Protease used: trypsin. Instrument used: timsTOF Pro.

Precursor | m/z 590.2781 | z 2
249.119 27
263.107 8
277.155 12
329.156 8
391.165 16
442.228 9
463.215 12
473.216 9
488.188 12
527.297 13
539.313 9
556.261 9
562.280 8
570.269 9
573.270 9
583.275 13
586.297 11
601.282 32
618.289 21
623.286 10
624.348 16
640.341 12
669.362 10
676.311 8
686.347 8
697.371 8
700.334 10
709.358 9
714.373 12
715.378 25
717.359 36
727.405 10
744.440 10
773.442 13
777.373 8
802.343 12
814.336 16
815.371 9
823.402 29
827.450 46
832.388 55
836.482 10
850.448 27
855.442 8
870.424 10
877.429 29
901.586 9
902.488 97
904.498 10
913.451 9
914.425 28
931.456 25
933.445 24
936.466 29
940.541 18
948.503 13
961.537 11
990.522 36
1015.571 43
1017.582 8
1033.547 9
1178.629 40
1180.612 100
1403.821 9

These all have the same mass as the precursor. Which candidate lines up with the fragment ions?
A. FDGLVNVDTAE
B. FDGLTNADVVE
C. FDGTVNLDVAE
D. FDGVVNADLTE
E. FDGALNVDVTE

Option E: FDGALNVDVTE. Matched b and y ions by option: 1 for A, 2 for B, 1 for C, 2 for D and 8 for E.

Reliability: almost certain
Annotation:
562.280: y5
676.311: y6
263.107: b2
391.165: b4
618.289: b6
717.359: b7
832.388: b8
931.456: b9
700.334: b7-NH3
815.371: b8-NH3
913.451: b9-H2O
914.425: b9-NH3